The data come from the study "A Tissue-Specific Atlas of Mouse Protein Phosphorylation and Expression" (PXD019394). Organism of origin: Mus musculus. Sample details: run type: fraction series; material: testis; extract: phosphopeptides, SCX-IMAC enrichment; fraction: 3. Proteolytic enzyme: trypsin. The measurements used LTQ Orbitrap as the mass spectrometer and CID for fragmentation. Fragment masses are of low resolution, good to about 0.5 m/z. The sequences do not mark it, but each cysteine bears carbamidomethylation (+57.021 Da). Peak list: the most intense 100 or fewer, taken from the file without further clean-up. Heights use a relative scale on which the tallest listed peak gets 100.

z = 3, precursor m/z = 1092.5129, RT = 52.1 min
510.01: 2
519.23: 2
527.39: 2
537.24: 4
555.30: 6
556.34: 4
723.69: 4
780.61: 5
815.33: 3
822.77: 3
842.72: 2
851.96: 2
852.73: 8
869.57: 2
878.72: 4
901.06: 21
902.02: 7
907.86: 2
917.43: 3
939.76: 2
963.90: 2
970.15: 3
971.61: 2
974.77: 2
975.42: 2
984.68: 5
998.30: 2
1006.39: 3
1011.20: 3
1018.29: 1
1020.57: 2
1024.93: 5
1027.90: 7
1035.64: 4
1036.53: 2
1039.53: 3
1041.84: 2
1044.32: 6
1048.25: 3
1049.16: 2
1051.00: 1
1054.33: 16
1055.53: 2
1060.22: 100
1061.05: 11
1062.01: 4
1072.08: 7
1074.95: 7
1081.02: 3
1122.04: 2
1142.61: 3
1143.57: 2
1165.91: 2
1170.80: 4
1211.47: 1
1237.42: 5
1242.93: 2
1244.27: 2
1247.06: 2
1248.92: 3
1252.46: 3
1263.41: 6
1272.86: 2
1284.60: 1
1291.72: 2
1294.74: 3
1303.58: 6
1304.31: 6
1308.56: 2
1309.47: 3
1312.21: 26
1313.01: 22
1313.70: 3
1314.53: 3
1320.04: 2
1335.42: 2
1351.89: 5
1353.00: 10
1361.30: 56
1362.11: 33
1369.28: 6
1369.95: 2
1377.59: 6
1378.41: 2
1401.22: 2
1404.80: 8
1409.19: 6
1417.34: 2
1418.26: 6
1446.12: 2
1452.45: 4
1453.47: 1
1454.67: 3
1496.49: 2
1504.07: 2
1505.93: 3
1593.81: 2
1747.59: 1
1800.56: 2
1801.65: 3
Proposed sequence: APTTALPQGVVMAAS(+79.97)PGSLHS(+79.97)PQQLAEEATR
Confidence: 0.85
Other candidates: APTTALPQGVVMAAS(+79.97)PGSLHSPQQLAEEAT(+79.97)R, probability 0.05
The peaks do not settle the modification site.
Error: +2.3 ppm
Matched intensity: 44%
Backbone bonds with an ion: 8 of 30
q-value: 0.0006
From protein: cAMP-responsive element modulator (Crem, P27699)
Observed mass: 3274.517 Da
Fragment matches under the best match: 917.43 is y8+ | 1142.61 is y10+ | 1309.47 is y11+ | 852.73 is y15++ | 901.06 is y16++ | 1361.30 is y25++ | 555.30 is b6+ | 1035.64 is b11+ | 1308.56 is b14+ | 1072.08 is y20-H3PO4++ | 1312.21 is y25-H3PO4++ | 1353.00 is y25-NH3++ | 1454.67 is y28-H3PO4++ | 1351.89 is b27-H3PO4++ | 1060.22 is parent-H3PO4+++ | 1036.53 is b11+ 13C | 1143.57 is y10+ 13C